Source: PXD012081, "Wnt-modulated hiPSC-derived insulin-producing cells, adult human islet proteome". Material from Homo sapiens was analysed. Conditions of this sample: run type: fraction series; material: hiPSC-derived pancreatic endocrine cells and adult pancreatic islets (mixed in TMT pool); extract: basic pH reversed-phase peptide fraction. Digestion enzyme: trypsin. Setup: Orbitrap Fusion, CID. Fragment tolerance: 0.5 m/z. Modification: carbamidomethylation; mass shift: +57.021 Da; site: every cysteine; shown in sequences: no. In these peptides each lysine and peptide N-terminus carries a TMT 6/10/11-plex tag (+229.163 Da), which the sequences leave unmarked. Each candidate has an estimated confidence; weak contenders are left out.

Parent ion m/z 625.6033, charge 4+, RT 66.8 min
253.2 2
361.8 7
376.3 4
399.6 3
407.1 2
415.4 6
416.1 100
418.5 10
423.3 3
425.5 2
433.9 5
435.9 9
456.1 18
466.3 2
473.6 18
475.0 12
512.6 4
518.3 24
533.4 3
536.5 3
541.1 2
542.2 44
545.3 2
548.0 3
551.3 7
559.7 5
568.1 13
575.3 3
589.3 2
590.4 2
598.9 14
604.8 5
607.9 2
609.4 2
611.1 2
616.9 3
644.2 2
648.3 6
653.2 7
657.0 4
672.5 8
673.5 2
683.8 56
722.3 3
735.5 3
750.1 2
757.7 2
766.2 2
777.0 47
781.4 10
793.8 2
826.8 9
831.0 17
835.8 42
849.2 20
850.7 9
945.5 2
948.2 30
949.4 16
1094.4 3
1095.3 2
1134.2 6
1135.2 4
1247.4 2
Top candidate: STDDSNVWIGLHDPKK [99%]
Molecular formula: C103[13C]12H182N25[15N]3O33; Theoretical neutral mass: 2498.3738 Da; Precursor error: +4.1 ppm; Share of listed intensity explained: 65%; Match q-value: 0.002; Protein's organism: Homo sapiens; Specificity: one end was not made by the enzyme
Identified fragments:
376.3: y(1)+
416.1: y(3)++
418.5: b(2)+
456.1: y(8)+++
473.6: y(4)++
475.0: b(7)++
518.3: y(9)+++
533.4: b(3)+
542.2: y(5)++
568.1: b(8)++
598.9: y(6)++
648.3: b(4)+
683.8: y(8)++
735.5: b(5)+
835.8: b(13)++
849.2: b(6)+
948.2: b(7)+
949.4: b(7)+ isotope